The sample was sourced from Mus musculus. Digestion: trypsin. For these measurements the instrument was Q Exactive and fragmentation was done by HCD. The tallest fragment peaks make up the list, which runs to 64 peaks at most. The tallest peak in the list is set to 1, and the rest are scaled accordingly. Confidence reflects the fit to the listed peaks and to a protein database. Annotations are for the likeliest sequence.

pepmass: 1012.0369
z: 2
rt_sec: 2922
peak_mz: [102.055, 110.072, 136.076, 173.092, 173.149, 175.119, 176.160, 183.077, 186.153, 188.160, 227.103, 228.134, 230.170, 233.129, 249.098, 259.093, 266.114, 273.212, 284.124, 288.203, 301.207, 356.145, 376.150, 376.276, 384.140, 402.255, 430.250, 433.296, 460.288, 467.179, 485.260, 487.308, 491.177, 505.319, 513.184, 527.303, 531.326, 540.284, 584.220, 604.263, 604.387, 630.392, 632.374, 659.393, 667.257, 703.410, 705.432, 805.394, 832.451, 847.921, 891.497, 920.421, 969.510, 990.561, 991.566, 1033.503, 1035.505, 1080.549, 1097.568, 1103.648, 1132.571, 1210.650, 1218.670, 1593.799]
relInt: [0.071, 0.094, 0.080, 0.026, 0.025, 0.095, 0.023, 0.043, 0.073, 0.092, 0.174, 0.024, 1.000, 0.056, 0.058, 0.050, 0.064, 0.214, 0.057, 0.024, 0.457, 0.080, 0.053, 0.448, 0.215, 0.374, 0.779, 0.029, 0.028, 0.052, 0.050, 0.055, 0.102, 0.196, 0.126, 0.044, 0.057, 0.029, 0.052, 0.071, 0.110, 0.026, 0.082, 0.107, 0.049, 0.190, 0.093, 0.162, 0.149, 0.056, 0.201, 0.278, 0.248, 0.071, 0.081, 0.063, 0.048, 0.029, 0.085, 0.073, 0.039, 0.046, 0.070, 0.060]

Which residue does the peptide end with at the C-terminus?
The residue is lysine (K).

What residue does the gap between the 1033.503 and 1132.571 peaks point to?
gap=99.068; residue=valine (V); residue mass=99.068

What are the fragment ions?
376.276: y1 | 505.319: y2 | 604.387: y3 | 705.432: y4 | 891.497: y6 | 990.561: y7 | 1103.648: y8 | 1218.670: y9 | 301.207: b1 | 430.250: b2 | 527.303: b3 | 805.394: b5 | 920.421: b6 | 1033.503: b7 | 1132.571: b8 | 487.308: y2-H2O | 273.212: a1 | 402.255: a2 | 227.103: internal EP | 376.150: internal PYD | 491.177: internal PYDD | 604.263: internal PYDDI | 102.055: immonium E | 136.076: immonium Y | 230.170: intact tag | 991.566: y7 13C

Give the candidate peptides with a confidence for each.
[+229.1629]-AEPYDDIVGETVEK[+229.1629] - 99%

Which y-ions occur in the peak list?
y1, y2, y3, y4, y6, y7, y8 and y9.

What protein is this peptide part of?
Microtubule-associated protein 4 (Map4, P27546), residues 31 to 44.